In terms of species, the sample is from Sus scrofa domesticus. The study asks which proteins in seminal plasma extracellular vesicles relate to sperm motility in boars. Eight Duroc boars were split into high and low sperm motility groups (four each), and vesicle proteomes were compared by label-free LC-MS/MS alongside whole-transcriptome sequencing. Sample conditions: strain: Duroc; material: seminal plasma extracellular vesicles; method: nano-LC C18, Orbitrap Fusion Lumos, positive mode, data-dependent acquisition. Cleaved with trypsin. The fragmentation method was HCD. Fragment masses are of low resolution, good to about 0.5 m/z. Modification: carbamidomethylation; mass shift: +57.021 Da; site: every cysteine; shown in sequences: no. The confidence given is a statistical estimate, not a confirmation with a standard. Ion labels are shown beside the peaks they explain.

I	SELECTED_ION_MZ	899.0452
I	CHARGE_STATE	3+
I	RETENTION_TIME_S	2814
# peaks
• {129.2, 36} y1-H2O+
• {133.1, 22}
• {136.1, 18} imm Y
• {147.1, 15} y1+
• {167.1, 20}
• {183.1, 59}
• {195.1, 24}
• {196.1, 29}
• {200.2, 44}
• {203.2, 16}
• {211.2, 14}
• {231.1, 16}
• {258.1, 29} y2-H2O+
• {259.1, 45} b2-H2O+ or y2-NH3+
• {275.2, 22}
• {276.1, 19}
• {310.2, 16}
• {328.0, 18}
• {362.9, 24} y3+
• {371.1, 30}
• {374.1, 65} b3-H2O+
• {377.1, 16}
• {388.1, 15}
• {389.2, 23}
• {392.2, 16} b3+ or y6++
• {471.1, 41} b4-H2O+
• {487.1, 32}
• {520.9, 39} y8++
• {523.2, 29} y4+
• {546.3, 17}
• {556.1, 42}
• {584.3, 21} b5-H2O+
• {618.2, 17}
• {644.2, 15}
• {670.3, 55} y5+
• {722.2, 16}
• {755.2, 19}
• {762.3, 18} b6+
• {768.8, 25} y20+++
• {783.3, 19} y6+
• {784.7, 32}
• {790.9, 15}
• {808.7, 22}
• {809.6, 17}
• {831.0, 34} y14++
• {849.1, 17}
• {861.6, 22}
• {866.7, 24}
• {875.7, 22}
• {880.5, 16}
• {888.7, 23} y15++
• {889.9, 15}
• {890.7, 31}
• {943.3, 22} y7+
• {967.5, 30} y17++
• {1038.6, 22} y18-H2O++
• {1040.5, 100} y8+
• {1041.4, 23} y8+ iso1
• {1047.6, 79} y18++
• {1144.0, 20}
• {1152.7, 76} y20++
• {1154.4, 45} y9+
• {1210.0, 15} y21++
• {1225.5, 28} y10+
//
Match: EM(+15.99)DPICGTN(+0.98)GKSYANPCIFCSEK
Confidence in the match: highly likely
Formula: C111H171N29O41S4
Precursor error: +2.5 ppm
Intensity explained: 55%
Backbone bonds with an ion: 15 of 22
Precursor neutral mass: 2694.114 Da